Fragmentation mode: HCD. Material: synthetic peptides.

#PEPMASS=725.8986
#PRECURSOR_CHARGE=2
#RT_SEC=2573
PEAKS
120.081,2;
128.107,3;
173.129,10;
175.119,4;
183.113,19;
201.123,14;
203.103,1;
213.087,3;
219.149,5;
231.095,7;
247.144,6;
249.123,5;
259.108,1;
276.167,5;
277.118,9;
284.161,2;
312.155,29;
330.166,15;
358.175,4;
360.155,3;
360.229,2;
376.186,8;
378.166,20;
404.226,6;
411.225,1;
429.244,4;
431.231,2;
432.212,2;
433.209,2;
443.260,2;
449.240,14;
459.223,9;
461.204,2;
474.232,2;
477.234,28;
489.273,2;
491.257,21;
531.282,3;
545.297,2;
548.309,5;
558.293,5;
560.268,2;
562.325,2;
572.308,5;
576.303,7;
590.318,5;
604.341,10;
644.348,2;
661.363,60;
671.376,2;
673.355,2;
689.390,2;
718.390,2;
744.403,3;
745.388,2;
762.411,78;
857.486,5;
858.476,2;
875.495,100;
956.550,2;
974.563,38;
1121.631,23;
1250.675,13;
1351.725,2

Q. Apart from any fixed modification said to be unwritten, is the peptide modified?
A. None.

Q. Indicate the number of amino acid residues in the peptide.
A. The peptide has 13 residues.

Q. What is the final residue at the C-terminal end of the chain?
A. Arginine, symbol R.

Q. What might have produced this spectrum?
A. VTEFVLTGLSQTR
How sure: confident
Runners-up: none found

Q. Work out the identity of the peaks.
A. 875.495 -> y8, 762.411 -> y7, 661.363 -> y6, 974.563 -> y9, 312.155 -> b3-H2O, 477.234 -> b4, 1121.631 -> y10, 491.257 -> y4, 378.166 -> internal TEF, 183.113 -> b2-H2O, 330.166 -> b3, 449.240 -> a4, 201.123 -> b2, 1250.675 -> y11, 604.341 -> y5, 173.129 -> a2, 459.223 -> b4-H2O, 277.118 -> internal EF, 376.186 -> internal EFV, 576.303 -> b5, 247.144 -> internal FV, 404.226 -> y3, 558.293 -> b5-H2O, 857.486 -> y8-H2O, 548.309 -> a5, 249.123 -> internal EF-CO, 219.149 -> internal FV-CO, 276.167 -> y2, 429.244 -> y8-H2O++, 175.119 -> y1, 358.175 -> internal EFV-H2O, 360.155 -> internal TEF-H2O, 744.403 -> y7-H2O, 956.550 -> y9-H2O, 858.476 -> y8-NH3, 120.081 -> F immonium, 671.376 -> b6-H2O, 360.229 -> internal FVL, 689.390 -> b6, 745.388 -> y7-NH3, 1351.725 -> y12, 474.232 -> y4-NH3, 489.273 -> internal EFVL, 259.108 -> internal EF-H2O

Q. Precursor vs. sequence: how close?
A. Computed m/z 725.8986, giving -0.1 ppm error.

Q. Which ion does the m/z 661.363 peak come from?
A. m/z 661.363 = y6; the last 6 residues (GLSQTR), charge 1+.

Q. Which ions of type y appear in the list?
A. y1, y2, y3, y4, y5, y6, y7, y8, y9, y10, y11 and y12.